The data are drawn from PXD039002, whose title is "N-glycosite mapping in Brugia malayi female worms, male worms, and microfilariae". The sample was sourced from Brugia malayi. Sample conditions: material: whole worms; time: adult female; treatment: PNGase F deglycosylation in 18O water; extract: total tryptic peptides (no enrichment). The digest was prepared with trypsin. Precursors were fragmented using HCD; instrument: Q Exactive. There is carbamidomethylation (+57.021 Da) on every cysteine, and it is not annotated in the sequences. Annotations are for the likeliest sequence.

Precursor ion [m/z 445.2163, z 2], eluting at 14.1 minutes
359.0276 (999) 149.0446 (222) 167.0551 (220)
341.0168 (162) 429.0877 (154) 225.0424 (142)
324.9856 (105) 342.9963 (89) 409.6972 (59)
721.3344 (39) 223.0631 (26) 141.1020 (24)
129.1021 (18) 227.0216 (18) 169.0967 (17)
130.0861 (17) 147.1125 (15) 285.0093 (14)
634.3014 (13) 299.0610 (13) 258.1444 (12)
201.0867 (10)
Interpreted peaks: 147.1125 -> y1, 634.3014 -> y6, 721.3344 -> y7, 409.6972 -> y8++, 169.0967 -> b2, 129.1021 -> y1-H2O, 130.0861 -> y1-NH3, 258.1444 -> y2-H2O, 141.1020 -> a2
Match: APSSEAAEK
P(correct): 0.90
Modified residues: none
Formula: C36H60N10O16
Error: -0.9 ppm
Backbone bonds with an ion: 4 of 8
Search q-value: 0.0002
Residues whose order the peaks leave open: S4-E8